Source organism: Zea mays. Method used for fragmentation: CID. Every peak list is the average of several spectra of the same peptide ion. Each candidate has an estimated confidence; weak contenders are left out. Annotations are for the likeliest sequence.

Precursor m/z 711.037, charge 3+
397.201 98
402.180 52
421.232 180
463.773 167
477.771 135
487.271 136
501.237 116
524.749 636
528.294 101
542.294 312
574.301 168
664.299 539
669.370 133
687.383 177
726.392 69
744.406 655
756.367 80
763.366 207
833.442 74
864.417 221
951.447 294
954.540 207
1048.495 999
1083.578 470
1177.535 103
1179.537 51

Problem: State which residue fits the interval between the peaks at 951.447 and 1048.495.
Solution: Spacing 97.048 -> proline (P), residue mass 97.053.

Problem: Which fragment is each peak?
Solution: y3 +YYR = 501.237; y4 +Y = 664.299; y5 +V = 763.366; y6 +T = 864.417; y7 +S = 951.447; y8 +P = 1048.495; y8^2+ = 524.749; y9 +E = 1177.535; b4 = 487.271; b5 +S = 574.301; b6 +I = 687.383; b7 +G = 744.406; b8^2+ +P = 421.232; b9 +L = 954.540; b9^2+ = 477.771; b10 +E = 1083.578; b10^2+ = 542.294; b6-H2O = 669.370; b7-H2O = 726.392; int GPLE = 397.201

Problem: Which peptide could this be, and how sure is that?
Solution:
#1 IHHVSIGPLEPSTVYYYR | very strong

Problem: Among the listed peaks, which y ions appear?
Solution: y3, y4, y5, y6, y7, y8 and y9.

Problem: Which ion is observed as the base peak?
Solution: m/z 1048.495, ion y8, the last 8 residues (PSTVYYYR), charge 1+.